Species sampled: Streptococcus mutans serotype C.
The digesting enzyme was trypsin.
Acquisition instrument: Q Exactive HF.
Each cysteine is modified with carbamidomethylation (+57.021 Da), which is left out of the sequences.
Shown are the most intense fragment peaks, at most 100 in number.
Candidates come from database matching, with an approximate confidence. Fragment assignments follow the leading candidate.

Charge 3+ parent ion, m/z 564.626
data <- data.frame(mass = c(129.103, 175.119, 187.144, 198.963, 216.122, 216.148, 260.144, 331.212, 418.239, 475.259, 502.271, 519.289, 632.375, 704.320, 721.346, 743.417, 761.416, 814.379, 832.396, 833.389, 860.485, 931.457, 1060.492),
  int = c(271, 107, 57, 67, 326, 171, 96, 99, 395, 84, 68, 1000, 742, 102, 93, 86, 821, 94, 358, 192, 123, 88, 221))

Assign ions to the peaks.
| m/z | ion |
|---|---|
| 175.119 | y1 |
| 260.144 | b2 |
| 331.212 | y3 |
| 418.239 | y4 |
| 502.271 | b4 |
| 519.289 | y5 |
| 632.375 | y6 |
| 704.320 | b6 |
| 743.417 | y7-H2O |
| 761.416 | y7 |
| 814.379 | b7-H2O |
| 832.396 | b7 |
| 860.485 | y8 |
| 931.457 | b8 |
| 1060.492 | b9 |

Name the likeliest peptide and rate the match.
- MKIESDQVEITSGVR, probability 98%

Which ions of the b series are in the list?
b2, b4, b6, b7, b8 and b9.

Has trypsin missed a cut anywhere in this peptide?
1 found, after K2.

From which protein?
Chorismate synthase (aroC, Q8DUW1), residues 49 to 63.